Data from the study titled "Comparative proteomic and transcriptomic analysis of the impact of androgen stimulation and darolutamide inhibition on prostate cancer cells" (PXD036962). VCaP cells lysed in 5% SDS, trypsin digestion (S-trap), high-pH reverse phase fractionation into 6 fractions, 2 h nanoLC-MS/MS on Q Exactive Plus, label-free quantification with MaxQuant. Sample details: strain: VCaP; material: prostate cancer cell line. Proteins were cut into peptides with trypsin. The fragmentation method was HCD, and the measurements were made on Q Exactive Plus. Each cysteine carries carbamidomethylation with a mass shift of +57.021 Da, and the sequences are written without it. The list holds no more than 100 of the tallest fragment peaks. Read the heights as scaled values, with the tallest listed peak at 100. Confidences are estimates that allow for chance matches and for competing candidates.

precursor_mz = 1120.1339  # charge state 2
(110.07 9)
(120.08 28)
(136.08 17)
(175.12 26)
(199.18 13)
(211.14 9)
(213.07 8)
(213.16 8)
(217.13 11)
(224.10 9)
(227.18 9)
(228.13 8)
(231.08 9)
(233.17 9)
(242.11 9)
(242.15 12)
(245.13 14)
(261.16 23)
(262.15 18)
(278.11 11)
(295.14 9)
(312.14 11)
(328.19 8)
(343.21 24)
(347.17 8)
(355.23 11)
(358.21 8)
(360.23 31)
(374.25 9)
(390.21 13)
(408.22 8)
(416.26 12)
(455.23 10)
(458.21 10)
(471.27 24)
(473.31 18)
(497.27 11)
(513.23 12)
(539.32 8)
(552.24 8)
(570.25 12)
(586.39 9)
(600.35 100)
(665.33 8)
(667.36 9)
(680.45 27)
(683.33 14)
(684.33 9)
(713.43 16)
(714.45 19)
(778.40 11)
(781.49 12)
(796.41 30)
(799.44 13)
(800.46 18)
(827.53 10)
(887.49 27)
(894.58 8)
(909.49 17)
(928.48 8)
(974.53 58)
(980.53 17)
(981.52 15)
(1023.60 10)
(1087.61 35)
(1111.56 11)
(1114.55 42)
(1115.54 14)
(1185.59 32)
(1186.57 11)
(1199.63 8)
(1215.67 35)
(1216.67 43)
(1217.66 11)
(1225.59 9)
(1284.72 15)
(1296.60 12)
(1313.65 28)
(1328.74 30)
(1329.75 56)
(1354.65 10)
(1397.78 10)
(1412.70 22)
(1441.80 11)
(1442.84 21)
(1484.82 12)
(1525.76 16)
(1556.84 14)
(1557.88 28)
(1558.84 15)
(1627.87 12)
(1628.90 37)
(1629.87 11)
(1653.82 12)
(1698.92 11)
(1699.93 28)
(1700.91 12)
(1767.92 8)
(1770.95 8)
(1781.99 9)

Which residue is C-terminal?
R = arginine.

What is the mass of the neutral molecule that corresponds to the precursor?
The value is 2238.253 Da, the product of (m/z − 1.00728) and 2.

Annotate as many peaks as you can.
175.12 (y1), 343.21 (y3), 471.27 (y5), 799.44 (y8), 928.48 (y9), 1114.55 (y11), 1185.59 (y12), 1313.65 (y13), 1412.70 (y14), 261.16 (b2), 360.23 (b3), 473.31 (b4), 586.39 (b5), 714.45 (b6), 827.53 (b7), 1296.60 (y13-NH3), 981.52 (y19-NH3^2+), 233.17 (a2), 228.13 (internal-VGA), 355.23 (internal-ILQ), 120.08 (imm. F)

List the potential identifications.
1) FLVILQLVQAGEETQVGAPAR (very likely, 90%)

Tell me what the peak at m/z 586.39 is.
m/z 586.39 is labelled b5, which refers to the first 5 residues (FLVIL), charge 1+.

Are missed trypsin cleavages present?
No site was missed.

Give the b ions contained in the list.
b2, b3, b4, b5, b6 and b7.

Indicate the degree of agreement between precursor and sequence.
Calculated m/z: 1120.1259; error: +7.2 ppm.